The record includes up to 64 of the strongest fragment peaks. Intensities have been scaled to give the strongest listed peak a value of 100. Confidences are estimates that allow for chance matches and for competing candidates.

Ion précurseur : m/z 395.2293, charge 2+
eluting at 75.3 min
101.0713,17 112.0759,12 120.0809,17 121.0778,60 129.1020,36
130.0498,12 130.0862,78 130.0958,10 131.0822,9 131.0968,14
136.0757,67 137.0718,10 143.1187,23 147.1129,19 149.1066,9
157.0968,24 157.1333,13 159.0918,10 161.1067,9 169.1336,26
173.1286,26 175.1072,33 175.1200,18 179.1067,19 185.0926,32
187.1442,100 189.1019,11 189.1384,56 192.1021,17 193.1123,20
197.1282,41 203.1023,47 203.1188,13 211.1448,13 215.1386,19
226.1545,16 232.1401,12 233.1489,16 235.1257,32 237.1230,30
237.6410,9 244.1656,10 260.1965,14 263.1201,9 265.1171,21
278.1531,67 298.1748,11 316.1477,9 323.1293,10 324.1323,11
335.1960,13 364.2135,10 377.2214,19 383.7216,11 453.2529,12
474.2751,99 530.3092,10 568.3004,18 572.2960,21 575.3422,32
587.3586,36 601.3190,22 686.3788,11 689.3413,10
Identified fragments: {"129.1020": "y(1)-H2O", "130.0862": "y(1)-NH3", "147.1129": "y(1)", "175.1072": "a(2)", "185.0926": "b(2)-H2O", "203.1023": "b(2)", "237.6410": "y(4)^2", "278.1531": "y(2)", "298.1748": "b(3)-H2O", "377.2214": "y(3)", "474.2751": "y(4)", "587.3586": "y(5)"}
Rank 1: TTIPVMK (99%)
Calculated monoisotopic mass: 788.4466 Da
Mass error: -3.2 ppm
Intensity explained: 32%
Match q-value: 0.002
Observed mass: 788.444 Da
Stretches of unproven order: none

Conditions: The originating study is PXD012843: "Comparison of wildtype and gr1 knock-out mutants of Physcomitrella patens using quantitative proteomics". Sample: Physcomitrium patens. Conditions of this sample: material: protonema; treatment: high light; time: 1 h; mixed genotypes: wild type background (plastid roGFP2 sensor line) and gr1 knockout. Enzymatic digestion was performed using trypsin. MS/MS on Q Exactive, fragmentation by HCD.